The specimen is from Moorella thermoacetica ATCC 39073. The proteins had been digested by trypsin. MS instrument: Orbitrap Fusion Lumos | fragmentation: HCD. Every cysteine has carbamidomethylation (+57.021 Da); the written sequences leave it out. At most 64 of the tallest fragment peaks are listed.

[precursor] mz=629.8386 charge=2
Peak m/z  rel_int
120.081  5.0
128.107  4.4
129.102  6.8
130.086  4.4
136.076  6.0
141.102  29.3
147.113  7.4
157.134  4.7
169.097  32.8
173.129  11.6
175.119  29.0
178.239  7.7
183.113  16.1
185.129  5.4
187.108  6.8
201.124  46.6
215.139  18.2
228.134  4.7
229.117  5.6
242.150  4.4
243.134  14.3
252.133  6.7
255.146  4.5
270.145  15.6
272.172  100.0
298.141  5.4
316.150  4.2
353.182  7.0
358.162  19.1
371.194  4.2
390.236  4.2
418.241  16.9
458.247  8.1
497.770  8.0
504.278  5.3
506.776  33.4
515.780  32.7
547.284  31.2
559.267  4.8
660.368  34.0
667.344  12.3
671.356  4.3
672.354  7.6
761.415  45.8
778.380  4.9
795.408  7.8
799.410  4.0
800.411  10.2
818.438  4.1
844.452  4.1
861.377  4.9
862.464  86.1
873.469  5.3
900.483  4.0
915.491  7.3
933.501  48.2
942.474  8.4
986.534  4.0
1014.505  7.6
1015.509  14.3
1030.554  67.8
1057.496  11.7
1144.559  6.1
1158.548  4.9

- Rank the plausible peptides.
  EVPATTLETAAR
Assignment confidence: 0.99
Other contenders: none close

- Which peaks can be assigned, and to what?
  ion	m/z
int(PA-CO)	141.102
int(PA)	169.097
y1	175.119
a2	201.124
int(TL)	215.139
b2	229.117
int(LE)	243.134
int(PAT-H2O)	252.133
int(PAT)	270.145
int(PATT)	371.194
y4	418.241
y9-H2O²⁺	458.247
y10-H2O²⁺	506.776
y10²⁺	515.780
y5	547.284
y6	660.368
y7	761.415
y8-H2O	844.452
y8	862.464
y9-H2O	915.491
y9	933.501
b9	942.474
y10	1030.554